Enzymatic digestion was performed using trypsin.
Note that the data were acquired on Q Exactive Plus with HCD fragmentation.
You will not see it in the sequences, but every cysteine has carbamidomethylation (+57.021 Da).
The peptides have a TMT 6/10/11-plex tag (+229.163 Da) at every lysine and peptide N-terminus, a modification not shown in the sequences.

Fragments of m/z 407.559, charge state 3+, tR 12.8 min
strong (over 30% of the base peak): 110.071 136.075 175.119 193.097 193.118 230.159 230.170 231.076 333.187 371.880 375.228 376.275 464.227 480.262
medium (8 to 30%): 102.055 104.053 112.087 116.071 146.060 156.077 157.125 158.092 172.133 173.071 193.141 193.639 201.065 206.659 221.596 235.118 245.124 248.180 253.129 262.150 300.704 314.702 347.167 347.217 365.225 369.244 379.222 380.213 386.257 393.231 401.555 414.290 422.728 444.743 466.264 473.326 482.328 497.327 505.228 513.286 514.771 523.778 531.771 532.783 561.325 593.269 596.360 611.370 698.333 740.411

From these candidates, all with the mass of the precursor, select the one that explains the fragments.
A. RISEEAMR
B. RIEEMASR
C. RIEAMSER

B, RIEEMASR.

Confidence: 0.99
Peak annotations: {"y1+ +R": 175.119, "y2+ +S": 262.150, "y3+ +A": 333.187, "y4+ +M": 464.227, "y5+ +E": 593.269, "b1++ +R": 193.639, "b3++ +IE": 314.702, "b4++ +E": 379.222, "b5++ +M": 444.743, "b6++ +A": 480.262, "b7++ +S": 523.778, "y1-NH3+": 158.092, "y2-NH3+": 245.124, "b2-NH3+": 482.328, "b3-NH3+": 611.370, "b4-NH3+": 740.411, "b7-H2O++": 514.771, "p-H2O+++": 401.555, "imm. E": 102.055, "imm. M": 104.053, "imm. R-NH3": 112.087, "cleaved tag": 230.170}